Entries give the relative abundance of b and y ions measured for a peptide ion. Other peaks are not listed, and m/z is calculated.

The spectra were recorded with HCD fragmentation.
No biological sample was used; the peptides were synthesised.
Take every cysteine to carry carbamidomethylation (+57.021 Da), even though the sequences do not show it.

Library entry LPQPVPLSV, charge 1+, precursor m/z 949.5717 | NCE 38
m/z 205.1183 intensité 0.18 y2
m/z 211.1441 intensité 1.00 b2
m/z 318.2024 intensité 0.09 y3
m/z 339.2027 intensité 0.46 b3
m/z 415.2551 intensité 0.77 y4
m/z 436.2554 intensité 0.39 b4
m/z 514.3235 intensité 0.04 y5
m/z 535.3239 intensité 0.16 b5
m/z 611.3763 intensité 0.05 y6

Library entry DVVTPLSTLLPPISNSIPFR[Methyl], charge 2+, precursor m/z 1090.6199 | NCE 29
m/z 189.1346 intensité 0.01 y1
m/z 215.1026 intensité 0.06 b2
m/z 314.1711 intensité 0.07 b3
m/z 415.2187 intensité 0.08 b4
m/z 433.2558 intensité 0.08 y3
m/z 571.3218 intensité 0.06 y10++
m/z 633.3719 intensité 0.02 y5
m/z 712.3876 intensité 0.03 b7
m/z 747.4148 intensité 0.01 y6
m/z 813.4352 intensité 0.03 b8
m/z 834.4468 intensité 0.03 y7
m/z 883.5142 intensité 0.01 y16++
m/z 926.5193 intensité 0.05 b9
m/z 1039.6034 intensité 0.05 b10
m/z 1044.5836 intensité 0.03 y9
m/z 1141.6365 intensité 1.00 y10
m/z 1254.7205 intensité 0.15 y11
m/z 1367.8046 intensité 0.04 y12
m/z 1468.8522 intensité 0.03 y13
m/z 1555.8843 intensité 0.03 y14
m/z 1766.0211 intensité 0.03 y16

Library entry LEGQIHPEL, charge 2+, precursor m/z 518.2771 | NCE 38
m/z 132.1019 intensité 0.07 y1
m/z 243.1339 intensité 0.76 b2
m/z 261.1445 intensité 0.06 y2
m/z 300.1554 intensité 0.04 b3
m/z 358.1973 intensité 1.00 y3
m/z 428.2140 intensité 0.15 b4
m/z 495.2562 intensité 0.42 y4
m/z 608.3402 intensité 0.07 y5
m/z 678.3569 intensité 0.02 b6
m/z 736.3988 intensité 0.02 y6
m/z 775.4097 intensité 0.02 b7
m/z 793.4203 intensité 0.37 y7
m/z 904.4523 intensité 0.07 b8
m/z 922.4629 intensité 0.17 y8

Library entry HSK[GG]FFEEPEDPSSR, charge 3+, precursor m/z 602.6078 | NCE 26
m/z 175.1190 intensité 0.01 y1
m/z 223.6215 intensité 0.03 y4++
m/z 225.0982 intensité 0.02 b2
m/z 262.1510 intensité 0.01 y2
m/z 349.1830 intensité 0.04 y3
m/z 381.1901 intensité 0.06 b5++
m/z 394.1827 intensité 1.00 y7++
m/z 445.7114 intensité 0.12 b6++
m/z 446.2358 intensité 0.56 y4
m/z 458.7040 intensité 0.01 y8++
m/z 467.2361 intensité 0.02 b3
m/z 510.2327 intensité 0.26 b7++
m/z 558.7591 intensité 0.07 b8++
m/z 561.2627 intensité 0.21 y5
m/z 614.3045 intensité 0.07 b4
m/z 623.2804 intensité 0.05 b9++
m/z 680.7938 intensité 0.05 b10++
m/z 690.3053 intensité 0.14 y6
m/z 761.3729 intensité 0.08 b5
m/z 787.3581 intensité 0.80 y7
m/z 834.8787 intensité 0.02 y13++
m/z 890.4155 intensité 0.14 b6
m/z 916.4007 intensité 0.09 y8
m/z 1019.4581 intensité 0.37 b7
m/z 1045.4432 intensité 0.04 y9

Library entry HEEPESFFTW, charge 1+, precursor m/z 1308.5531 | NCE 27
m/z 267.1088 intensité 0.15 b2
m/z 306.1448 intensité 0.05 y2
m/z 396.1514 intensité 0.31 b3
m/z 622.2467 intensité 0.30 b5
m/z 856.3472 intensité 0.63 b7
m/z 913.4091 intensité 1.00 y7
m/z 1003.4156 intensité 0.77 b8
m/z 1042.4517 intensité 0.26 y8
m/z 1104.4633 intensité 0.70 b9
m/z 1171.4943 intensité 0.07 y9

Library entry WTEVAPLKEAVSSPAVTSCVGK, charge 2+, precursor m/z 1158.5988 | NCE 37
m/z 147.1128 intensité 0.26 y1
m/z 204.1343 intensité 0.65 y2
m/z 288.1343 intensité 0.55 b2
m/z 303.2027 intensité 0.44 y3
m/z 417.1768 intensité 0.58 b3
m/z 463.2333 intensité 0.43 y4
m/z 516.2453 intensité 0.18 b4
m/z 550.2654 intensité 0.62 y5
m/z 587.2824 intensité 0.24 b5
m/z 651.3130 intensité 0.78 y6
m/z 750.3815 intensité 0.33 y7
m/z 783.9117 intensité 0.17 b15++
m/z 865.4613 intensité 0.22 y17++
m/z 918.4713 intensité 1.00 y9
m/z 1005.5034 intensité 0.25 y10
m/z 1092.5354 intensité 0.46 y11
m/z 1125.5939 intensité 0.18 b10
m/z 1224.6624 intensité 0.20 b11
m/z 1729.9153 intensité 0.28 y17
m/z 1800.9524 intensité 0.16 y18

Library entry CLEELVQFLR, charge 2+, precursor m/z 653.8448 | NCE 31
m/z 175.1190 intensité 0.14 y1
m/z 274.1220 intensité 0.29 b2
m/z 288.2030 intensité 0.07 y2
m/z 403.1646 intensité 0.28 b3
m/z 435.2714 intensité 0.09 y3
m/z 532.2072 intensité 0.08 b4
m/z 563.3300 intensité 0.32 y4
m/z 662.3984 intensité 0.39 y5
m/z 775.4825 intensité 0.34 y6
m/z 904.5251 intensité 0.49 y7
m/z 1033.5676 intensité 1.00 y8
m/z 1146.6517 intensité 0.08 y9

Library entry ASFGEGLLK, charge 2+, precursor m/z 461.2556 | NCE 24
m/z 147.1128 intensité 0.07 y1
m/z 159.0764 intensité 0.38 b2
m/z 260.1969 intensité 0.04 y2
m/z 306.1448 intensité 0.01 b3
m/z 363.1663 intensité 0.02 b4
m/z 382.2211 intensité 0.60 y7++
m/z 425.7371 intensité 0.18 y8++
m/z 430.3024 intensité 0.08 y4
m/z 559.3450 intensité 0.08 y5
m/z 616.3665 intensité 0.78 y6
m/z 763.4349 intensité 1.00 y7
m/z 850.4669 intensité 0.20 y8